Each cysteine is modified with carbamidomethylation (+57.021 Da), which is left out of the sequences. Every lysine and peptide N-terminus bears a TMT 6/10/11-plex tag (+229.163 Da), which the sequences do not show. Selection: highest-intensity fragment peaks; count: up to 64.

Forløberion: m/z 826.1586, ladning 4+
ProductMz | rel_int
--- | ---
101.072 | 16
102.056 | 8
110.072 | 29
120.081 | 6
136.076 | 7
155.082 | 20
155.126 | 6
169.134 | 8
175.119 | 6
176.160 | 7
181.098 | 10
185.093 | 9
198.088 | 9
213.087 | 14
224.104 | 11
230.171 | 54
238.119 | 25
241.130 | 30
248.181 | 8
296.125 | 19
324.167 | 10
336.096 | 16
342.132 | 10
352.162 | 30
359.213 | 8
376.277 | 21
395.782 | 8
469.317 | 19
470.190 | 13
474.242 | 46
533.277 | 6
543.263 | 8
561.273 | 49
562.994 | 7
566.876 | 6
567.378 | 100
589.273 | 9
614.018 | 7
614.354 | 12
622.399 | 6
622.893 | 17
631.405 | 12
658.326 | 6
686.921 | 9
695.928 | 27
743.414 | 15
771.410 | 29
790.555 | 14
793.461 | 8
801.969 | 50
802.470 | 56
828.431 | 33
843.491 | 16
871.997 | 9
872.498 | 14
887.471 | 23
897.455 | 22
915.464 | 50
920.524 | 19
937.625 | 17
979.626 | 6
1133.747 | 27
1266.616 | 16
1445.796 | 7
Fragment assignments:
y1 +K: 376.28
y3 +GK: 790.56
y3²⁺: 395.78
y4 +F: 937.63
y4²⁺: 469.32
y6 +PV: 1133.75
y6²⁺: 567.38
y7²⁺ +Q: 631.41
y8²⁺ +E: 695.93
y10²⁺ +PD: 801.97
b1 +E: 359.21
b2 +D: 474.24
b3 +S: 561.27
b4 +P: 658.33
b5 +L: 771.41
b6 +G: 828.43
b7 +S: 915.46
y7-NH3²⁺: 622.89
y8-H2O²⁺: 686.92
y10-NH3²⁺: 793.46
y11-H3PO4²⁺: 843.49
y12-H3PO4²⁺: 872.00
y13-H3PO4²⁺: 920.52
b3-H2O: 543.26
b7-H2O: 897.46
b11-H3PO4: 1266.62
a3: 533.28
a5: 743.41
a7: 887.47
internal PG: 155.08
internal SP: 185.09
internal PD: 213.09
internal PGT[Phospho]: 336.10
internal PDE: 342.13
internal PDEQ: 470.19
immonium Q: 101.07
immonium E: 102.06
immonium F: 120.08
cleaved tag: 230.17
y10²⁺ isotope: 802.47
y12-H3PO4²⁺ isotope: 872.50
Proposed sequence: EDSPLGSPGS[Phospho]QPGT[Phospho]PDEQPVFGKK
Estimated probability: 90%
Alternative assignments: EDSPLGS[Phospho]PGSQPGT[Phospho]PDEQPVFGKK (10%)
The doubt is over which residue is modified.
Modified residues: phosphorylation on S10 and phosphorylation on T14 | Molecular formula: C130[13C]12H226N31[15N]3O51P2 | Error: +3.9 ppm | Explained intensity: 77% | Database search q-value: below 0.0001 | Source protein: Ermin (Ermn, Q5EBJ4) | Species: Mus musculus | Order not fixed by the main ion series: P8-T14, P15-D16, P19-V20, G22-K23

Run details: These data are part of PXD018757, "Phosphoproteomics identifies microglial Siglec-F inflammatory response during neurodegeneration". The specimen is from Mus musculus. Recorded for this sample: method: TMT labelled, phosphopeptide enrichment, LC-MS/MS. Enzyme: trypsin. The fragmentation method was HCD.